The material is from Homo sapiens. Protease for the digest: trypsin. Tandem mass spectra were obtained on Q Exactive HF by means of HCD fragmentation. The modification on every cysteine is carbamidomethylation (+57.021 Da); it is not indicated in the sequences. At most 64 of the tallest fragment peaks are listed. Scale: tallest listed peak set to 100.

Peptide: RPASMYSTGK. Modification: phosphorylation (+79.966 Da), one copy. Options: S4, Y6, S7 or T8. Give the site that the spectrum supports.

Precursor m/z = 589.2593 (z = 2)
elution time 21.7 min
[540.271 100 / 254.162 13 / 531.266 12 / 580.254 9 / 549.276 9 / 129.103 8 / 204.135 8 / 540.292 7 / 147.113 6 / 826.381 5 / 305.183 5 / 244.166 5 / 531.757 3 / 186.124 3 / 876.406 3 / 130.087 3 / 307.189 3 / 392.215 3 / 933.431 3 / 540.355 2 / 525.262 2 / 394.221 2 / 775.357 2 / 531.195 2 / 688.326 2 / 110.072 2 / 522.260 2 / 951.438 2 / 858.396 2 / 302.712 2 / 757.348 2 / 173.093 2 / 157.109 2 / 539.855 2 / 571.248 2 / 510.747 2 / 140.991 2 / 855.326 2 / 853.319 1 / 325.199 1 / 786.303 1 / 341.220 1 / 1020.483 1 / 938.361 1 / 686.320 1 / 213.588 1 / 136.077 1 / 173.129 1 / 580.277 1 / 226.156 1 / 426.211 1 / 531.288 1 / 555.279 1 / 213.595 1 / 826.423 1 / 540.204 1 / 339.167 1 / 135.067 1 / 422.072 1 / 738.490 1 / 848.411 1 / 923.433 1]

The modification is on S4: RPAS(+79.97)MYSTGK. The ion evidence from y5 at 555.279 and y6 at 686.320 matches a modified S4 and not a modification on Y6. The fragment evidence, y4 at 392.215, y6 at 686.320 and b6 at 786.303, agrees with S4 but not with S7. y3 at 305.183, y4 at 392.215 and b6 at 786.303 can be explained by S4 but not by T8.

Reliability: secure
Fragment assignments:
147.113 y1
204.135 y2
305.183 y3
392.215 y4
555.279 y5
686.320 y6
853.319 y7
254.162 b2
325.199 b3
786.303 b6
129.103 y1-H2O
130.087 y1-NH3
186.124 y2-H2O
826.381 y8-H3PO4
923.433 y9-H3PO4
307.189 b3-H2O
394.221 b4-H3PO4
525.262 b5-H3PO4
688.326 b6-H3PO4
775.357 b7-H3PO4
855.326 b7-H2O
876.406 b8-H3PO4
933.431 b9-H3PO4
540.271 prec-H3PO4 2+
580.254 prec-H2O 2+
136.077 Y immonium